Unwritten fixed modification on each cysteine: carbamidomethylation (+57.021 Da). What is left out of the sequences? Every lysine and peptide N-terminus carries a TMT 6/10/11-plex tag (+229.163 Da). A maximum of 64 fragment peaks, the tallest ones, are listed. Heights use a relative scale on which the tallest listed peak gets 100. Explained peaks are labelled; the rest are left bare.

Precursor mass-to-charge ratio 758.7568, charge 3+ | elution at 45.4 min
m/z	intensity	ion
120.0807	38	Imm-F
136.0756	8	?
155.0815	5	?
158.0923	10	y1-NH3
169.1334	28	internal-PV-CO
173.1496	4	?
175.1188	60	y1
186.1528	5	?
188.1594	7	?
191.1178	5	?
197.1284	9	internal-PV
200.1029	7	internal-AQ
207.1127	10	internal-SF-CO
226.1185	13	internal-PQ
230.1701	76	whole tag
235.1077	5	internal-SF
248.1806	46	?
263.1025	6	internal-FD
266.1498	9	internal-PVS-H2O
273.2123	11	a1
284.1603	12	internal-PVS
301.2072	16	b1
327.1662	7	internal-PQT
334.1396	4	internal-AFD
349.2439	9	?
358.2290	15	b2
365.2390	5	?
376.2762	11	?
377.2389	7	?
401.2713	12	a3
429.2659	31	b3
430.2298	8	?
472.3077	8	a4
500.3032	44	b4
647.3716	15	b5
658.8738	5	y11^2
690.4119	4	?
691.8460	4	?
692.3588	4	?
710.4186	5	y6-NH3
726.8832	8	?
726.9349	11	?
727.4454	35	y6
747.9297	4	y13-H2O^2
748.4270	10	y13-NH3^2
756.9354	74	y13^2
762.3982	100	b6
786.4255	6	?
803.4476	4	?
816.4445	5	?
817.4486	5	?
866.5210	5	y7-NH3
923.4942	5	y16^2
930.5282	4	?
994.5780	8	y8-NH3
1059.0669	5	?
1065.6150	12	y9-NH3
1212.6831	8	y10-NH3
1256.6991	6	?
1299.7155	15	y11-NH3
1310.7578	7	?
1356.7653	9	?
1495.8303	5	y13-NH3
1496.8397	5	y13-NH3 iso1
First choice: AGAAFDPVSFAQRPQTLLR, high, 99%
PTMs: only the fixed ones | Chemical formula: C100[13C]4H165N28[15N]O28 | Calculated monoisotopic mass: 2273.2483 Da | Intensity explained: 79% | Backbone bonds with an ion: 9 of 18 | Measured neutral mass: 2273.249 Da | Residues the ladder does not order: P7-V8, S9-R13, P14-L18

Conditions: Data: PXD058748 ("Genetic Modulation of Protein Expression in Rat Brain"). The sample derives from Rattus norvegicus. Recorded for this sample: material: whole brain. Digestion of the proteins employed trypsin. Data were collected with HCD fragmentation on Orbitrap Fusion.